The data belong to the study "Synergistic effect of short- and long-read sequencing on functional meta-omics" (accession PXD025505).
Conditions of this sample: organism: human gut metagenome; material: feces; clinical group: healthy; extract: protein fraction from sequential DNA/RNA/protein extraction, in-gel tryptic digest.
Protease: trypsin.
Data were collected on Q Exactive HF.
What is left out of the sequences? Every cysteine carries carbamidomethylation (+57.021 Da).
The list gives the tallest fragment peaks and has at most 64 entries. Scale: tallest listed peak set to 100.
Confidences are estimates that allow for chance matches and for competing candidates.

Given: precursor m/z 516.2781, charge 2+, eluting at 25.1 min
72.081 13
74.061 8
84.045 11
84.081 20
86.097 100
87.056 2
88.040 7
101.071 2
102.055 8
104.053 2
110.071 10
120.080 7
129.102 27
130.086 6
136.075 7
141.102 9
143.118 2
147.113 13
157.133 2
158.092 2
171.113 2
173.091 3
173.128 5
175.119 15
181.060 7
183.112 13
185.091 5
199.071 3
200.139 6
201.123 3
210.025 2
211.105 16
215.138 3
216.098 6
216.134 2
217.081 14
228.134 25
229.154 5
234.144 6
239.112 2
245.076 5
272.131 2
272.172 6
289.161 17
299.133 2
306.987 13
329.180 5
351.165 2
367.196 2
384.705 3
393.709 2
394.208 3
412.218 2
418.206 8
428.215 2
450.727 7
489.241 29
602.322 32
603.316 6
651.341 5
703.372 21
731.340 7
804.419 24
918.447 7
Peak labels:
86.10,immonium L/I
602.32,y5
489.24,y4
228.13,b2
804.42,y7
703.37,y6
289.16,y2
211.11,b2-NH3
175.12,y1
84.05,immonium E-H2O
74.06,immonium T
102.06,immonium E
418.21,y3
450.73,y8-H2O++
200.14,a2
216.10,internal NT
329.18,b3
215.14,internal TL
412.22,b4-H2O
428.22,internal LAEN
272.13,y2-NH3
87.06,immonium N
158.09,y1-NH3
393.71,y7-H2O++
Candidate peptides:
  LNTTLAENR | 99%
Modifications: none
Calculated monoisotopic mass: 1030.5407 Da
Bond coverage: 7 of 8
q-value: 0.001